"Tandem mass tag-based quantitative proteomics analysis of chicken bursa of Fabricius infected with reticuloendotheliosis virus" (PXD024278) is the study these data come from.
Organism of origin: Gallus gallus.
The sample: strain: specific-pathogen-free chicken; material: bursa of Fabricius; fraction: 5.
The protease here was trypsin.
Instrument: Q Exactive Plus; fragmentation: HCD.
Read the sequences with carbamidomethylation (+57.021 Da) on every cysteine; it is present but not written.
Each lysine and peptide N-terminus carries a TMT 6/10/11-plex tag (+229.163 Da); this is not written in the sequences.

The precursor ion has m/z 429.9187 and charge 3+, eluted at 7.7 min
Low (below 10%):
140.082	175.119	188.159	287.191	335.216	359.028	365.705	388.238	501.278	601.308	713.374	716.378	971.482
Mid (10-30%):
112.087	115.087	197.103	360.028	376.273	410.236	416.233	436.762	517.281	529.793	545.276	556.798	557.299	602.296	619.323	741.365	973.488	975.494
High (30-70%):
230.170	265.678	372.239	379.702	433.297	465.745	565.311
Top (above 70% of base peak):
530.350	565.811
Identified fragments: 530.350 = y3, 230.170 = cleaved tag, 379.702 = b5^2+, 372.239 = y5^2+, 265.678 = y3^2+, 433.297 = y2, 545.276 = b3, 416.233 = b2, 376.273 = y1, 602.296 = b4, 112.087 = immonium R-17, 436.762 = y6^2+, 741.365 = b5-17, 517.281 = a3, 335.216 = y4-17^2+, 388.238 = a2, 287.191 = b1, 501.278 = y7^2+
Candidate sequences:
  GEEGRPGK | secure, 99%
Elemental formula: C49[13C]8H96N14[15N]2O17
Theoretical neutral mass: 1286.7348 Da
Precursor mass error: -0.4 ppm
Cleavages seen: 7 of 7
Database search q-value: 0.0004
Protein: Chromodomain-helicase-DNA-binding protein 4 (CHD4, A0A8V0ZGB8)
Residues the ladder does not order: none